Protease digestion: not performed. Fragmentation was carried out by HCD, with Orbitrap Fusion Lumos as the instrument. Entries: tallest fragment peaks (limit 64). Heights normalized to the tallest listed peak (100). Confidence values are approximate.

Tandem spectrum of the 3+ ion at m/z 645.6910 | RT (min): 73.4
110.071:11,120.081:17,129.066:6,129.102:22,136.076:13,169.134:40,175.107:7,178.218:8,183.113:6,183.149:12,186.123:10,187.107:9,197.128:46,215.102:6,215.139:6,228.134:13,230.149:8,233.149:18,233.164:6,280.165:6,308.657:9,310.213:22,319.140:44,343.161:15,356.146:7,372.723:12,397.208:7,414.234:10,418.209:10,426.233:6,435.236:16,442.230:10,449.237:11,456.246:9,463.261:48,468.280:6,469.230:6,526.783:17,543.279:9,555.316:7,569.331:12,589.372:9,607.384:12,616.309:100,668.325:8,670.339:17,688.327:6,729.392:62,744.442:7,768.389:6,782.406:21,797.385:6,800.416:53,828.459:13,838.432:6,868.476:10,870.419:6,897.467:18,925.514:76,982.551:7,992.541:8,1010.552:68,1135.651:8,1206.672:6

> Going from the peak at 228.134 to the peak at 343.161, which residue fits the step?
The gap comes to 115.027. The residue that fits is aspartate (D), residue mass 115.027.

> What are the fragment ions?
ion	m/z
imm(H)	110.071
b2+	129.066
imm(Y)	136.076
internal-PV-CO	169.134
internal-VD-CO	187.107
internal-PV	197.128
internal-VD	215.102
b3+	228.134
internal-TK	230.149
y5++	308.657
internal-IPV	310.213
y2+	319.140
b4+	343.161
a5+	414.234
y3+	418.209
internal-PTVH	435.236
b5+	442.230
b9++	449.237
internal-TKEP	456.246
y8++	463.261
internal-KEPI	468.280
b6+	543.279
internal-PVLPTV	607.384
y5+	616.309
y6+	729.392
b8-H2O+	782.406
b8+	800.416
y7+	828.459
b9+	897.467
y8+	925.514
a10+	982.551
b10-H2O+	992.541
b10+	1010.552
y10+	1135.651
b12+	1206.672

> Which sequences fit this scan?
AGVDVTKEPIPVLPTVHY - 0.99

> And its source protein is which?
Succinate dehydrogenase [ubiquinone] flavoprotein subunit, mitochondrial (SDHA, P31040), residues 391 to 408.

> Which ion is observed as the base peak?
At m/z 616.309: y5+, corresponding to the last 5 residues (PTVHY), charge 1+.